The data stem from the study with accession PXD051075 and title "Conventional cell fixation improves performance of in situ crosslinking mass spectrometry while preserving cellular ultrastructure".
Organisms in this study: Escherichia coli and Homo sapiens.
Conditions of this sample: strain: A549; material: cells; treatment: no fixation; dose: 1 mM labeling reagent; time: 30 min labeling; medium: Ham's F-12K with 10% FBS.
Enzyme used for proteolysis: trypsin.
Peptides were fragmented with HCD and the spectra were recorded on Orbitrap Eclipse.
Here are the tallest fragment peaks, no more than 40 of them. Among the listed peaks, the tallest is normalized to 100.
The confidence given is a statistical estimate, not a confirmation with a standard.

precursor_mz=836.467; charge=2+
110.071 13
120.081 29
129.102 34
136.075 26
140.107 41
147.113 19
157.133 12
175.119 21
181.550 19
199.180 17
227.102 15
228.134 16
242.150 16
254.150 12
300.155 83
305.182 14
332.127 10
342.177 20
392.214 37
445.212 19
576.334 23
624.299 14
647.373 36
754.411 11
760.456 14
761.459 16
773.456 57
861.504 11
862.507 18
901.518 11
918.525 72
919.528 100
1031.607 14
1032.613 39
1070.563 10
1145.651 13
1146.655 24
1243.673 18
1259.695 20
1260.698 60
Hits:
* ADLINNLGTIAK(prop)SGTK 0.90
Modified residues: propionylation on K12 | Theoretical neutral mass: 1670.9203 Da | Matched intensity: 41% | Cleavages seen: 12 of 15 | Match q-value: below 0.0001 | Residues whose order the peaks leave open: A1-L3, G14-T15
Matched peaks: b3 (300.155), y9 (918.525), y4 (392.214), y6 (647.373), y1-18 (129.102), y5 (576.334), internal-INN (342.177), y12 (1259.695), y1 (147.113), b6-17 (624.299), y3 (305.182), y10 (1031.607), y7 (760.456), y11 (1145.651), b7 (754.411), y8 (861.504)